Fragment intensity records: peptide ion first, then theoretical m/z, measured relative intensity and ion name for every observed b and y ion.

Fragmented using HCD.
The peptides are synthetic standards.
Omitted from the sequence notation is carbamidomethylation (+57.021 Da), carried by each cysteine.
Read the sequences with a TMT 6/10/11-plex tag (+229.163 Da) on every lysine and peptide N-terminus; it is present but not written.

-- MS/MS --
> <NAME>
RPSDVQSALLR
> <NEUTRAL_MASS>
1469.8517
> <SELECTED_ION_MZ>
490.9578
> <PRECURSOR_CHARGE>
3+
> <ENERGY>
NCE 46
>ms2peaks
[175.12]=88 [y1+]
[193.64]=9 [b1++]
[285.68]=8 [b3++]
[288.20]=14 [y2+]
[343.20]=100 [b4++]
[386.27]=10 [b1+]
[392.73]=12 [b5++]
[401.29]=10 [y3+]
[456.76]=43 [b6++]
[472.32]=14 [y4+]
[500.27]=30 [b7++]
[535.79]=8 [b8++]
[559.36]=32 [y5+]
[570.36]=4 [b3+]
[685.38]=24 [b4+]
[687.41]=15 [y6+]
[784.45]=5 [b5+]
[786.48]=12 [y7+]
[901.51]=2 [y8+]
[912.51]=3 [b6+]
[988.54]=3 [y9+]
[999.54]=4 [b7+]
[1070.58]=2 [b8+]
[1085.59]=5 [y10+]

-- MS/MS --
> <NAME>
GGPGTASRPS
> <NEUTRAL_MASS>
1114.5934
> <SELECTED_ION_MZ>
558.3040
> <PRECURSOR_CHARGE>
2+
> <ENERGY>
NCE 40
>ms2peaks
[106.05]=6 [y1+]
[203.10]=100 [y2+]
[287.19]=29 [b1+]
[344.21]=24 [b2+]
[359.20]=10 [y3+]
[457.26]=94 [b8++]
[498.29]=24 [b4+]
[505.78]=22 [b9++]
[599.34]=52 [b5+]
[670.37]=36 [b6+]
[675.34]=11 [y7+]
[757.40]=27 [b7+]
[772.39]=19 [y8+]
[829.42]=15 [y9+]

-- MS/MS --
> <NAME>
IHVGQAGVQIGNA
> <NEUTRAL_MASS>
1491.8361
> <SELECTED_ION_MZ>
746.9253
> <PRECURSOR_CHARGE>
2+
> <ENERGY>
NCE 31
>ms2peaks
[204.10]=6 [y2+]
[261.12]=4 [y3+]
[343.25]=4 [b1+]
[374.20]=4 [y4+]
[418.25]=10 [b6++]
[446.76]=50 [b7++]
[480.31]=10 [b2+]
[496.30]=50 [b8++]
[502.26]=4 [y5+]
[560.33]=100 [b9++]
[579.38]=10 [b3+]
[616.87]=18 [b10++]
[636.40]=4 [b4+]
[645.38]=10 [b11++]
[764.46]=12 [b5+]
[835.50]=10 [b6+]
[892.52]=10 [b7+]
[991.59]=22 [b8+]
[1119.65]=10 [b9+]